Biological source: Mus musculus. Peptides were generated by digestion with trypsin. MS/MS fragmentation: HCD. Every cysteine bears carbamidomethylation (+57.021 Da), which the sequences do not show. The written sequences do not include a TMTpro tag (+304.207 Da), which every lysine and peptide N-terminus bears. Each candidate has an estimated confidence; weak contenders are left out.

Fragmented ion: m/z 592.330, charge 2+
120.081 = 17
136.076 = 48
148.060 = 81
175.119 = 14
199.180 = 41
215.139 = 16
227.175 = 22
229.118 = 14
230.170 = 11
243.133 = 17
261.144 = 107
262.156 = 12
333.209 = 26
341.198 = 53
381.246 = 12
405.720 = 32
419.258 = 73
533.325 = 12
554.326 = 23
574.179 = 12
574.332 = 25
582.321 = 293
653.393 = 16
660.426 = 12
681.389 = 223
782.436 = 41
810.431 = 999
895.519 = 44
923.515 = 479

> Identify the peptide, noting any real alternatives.
NYVELIE
Confidence in the match: very strong

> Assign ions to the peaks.
136.076 imm(Y), 148.060 y1, 199.180 internal LI-28, 227.175 internal LI, 229.118 internal VE, 243.133 y2-18, 261.144 y2, 419.258 b1, 554.326 a2, 582.321 b2, 653.393 a3, 681.389 b3, 782.436 a4, 810.431 b4, 895.519 a5, 923.515 b5

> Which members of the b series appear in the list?
b1, b2, b3, b4 and b5.

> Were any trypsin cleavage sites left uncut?
No.

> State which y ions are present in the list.
y1 and y2.